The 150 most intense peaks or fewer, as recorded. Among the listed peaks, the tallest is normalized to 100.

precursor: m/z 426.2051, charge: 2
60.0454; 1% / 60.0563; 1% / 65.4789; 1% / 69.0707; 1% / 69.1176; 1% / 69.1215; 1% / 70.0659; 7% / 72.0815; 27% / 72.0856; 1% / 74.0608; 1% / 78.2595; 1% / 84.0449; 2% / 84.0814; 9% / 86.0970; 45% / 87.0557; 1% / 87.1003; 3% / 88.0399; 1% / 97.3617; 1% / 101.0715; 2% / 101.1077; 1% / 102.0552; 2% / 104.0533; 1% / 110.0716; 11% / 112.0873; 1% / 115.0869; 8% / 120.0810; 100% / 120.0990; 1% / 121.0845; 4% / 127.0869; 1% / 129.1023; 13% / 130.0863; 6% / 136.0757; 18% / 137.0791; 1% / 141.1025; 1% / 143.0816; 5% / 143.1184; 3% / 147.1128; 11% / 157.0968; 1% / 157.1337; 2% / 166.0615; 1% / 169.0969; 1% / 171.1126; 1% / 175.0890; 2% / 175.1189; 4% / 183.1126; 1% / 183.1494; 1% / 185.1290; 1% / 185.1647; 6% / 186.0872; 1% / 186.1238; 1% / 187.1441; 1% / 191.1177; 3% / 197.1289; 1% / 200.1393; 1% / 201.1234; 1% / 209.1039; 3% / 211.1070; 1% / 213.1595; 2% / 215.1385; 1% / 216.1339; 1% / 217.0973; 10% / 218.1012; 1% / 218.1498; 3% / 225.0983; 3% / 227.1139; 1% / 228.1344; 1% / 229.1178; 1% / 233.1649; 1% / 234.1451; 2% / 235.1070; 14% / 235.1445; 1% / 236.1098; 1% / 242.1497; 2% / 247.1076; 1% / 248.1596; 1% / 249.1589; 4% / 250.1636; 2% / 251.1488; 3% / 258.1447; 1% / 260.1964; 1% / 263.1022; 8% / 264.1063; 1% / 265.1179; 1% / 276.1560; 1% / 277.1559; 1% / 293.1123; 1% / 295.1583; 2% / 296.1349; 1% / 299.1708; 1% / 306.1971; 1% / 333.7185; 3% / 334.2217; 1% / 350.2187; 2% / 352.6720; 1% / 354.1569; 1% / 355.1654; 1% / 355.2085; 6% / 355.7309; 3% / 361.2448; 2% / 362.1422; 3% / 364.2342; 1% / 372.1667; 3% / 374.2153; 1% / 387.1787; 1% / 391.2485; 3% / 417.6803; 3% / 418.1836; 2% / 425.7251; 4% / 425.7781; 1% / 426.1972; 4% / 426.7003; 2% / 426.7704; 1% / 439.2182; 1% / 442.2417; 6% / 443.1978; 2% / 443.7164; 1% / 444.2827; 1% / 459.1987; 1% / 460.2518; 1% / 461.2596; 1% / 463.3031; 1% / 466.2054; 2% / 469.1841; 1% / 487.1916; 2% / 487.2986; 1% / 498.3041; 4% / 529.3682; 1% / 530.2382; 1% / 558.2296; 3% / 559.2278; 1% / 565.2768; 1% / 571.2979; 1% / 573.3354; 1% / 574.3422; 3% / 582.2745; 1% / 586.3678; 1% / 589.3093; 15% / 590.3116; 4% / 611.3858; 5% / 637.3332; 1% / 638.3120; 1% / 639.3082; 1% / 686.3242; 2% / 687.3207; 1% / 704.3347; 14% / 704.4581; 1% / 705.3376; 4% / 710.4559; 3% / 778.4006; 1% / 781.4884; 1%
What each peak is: 147.1128 [y(1)] | 218.1498 [y(2)] | 355.2085 [y(3)] | 442.2417 [y(4)] | 589.3093 [y(5)] | 295.1583 [y(5)^2] | 704.3347 [y(6)] | 352.6720 [y(6)^2] | 263.1022 [b(2)] | 129.1023 [y(1)-H2O] | 130.0863 [y(1)-NH3] | 200.1393 [y(2)-H2O] | 201.1234 [y(2)-NH3] | 571.2979 [y(5)-H2O] | 686.3242 [y(6)-H2O] | 235.1070 [a(2)] | 209.1039 [internal HA] | 225.0983 [internal SH] | 296.1349 [internal SHA] | 354.1569 [internal FSH-H2O] | 372.1667 [internal FSH] | 487.1916 [internal DFSH] | 60.0454 [Imm-S] | 84.0814 [Imm-K-NH3] | 88.0399 [Imm-D] | 101.1077 [Imm-K] | 110.0716 [Imm-H] | 120.0810 [Imm-F] | 121.0845 [Imm-F iso1] | 236.1098 [a(2) iso1] | 264.1063 [b(2) iso1] | 590.3116 [y(5) iso1] | 705.3376 [y(6) iso1]
Peptide: FDFSHAK, high, 99%
PTMs: none
Precursor mass error: -2.0 ppm
Taxon: Paracoccus denitrificans
Observed mass: 850.396 Da
Residues the ladder does not order: none

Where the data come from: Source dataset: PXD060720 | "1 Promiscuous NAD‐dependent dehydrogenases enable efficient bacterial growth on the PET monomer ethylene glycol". organism=Paracoccus denitrificans SD1. The sample: material: cells. The peptides result from digestion with trypsin. Instrument and fragmentation method: Orbitrap Exploris 480, HCD.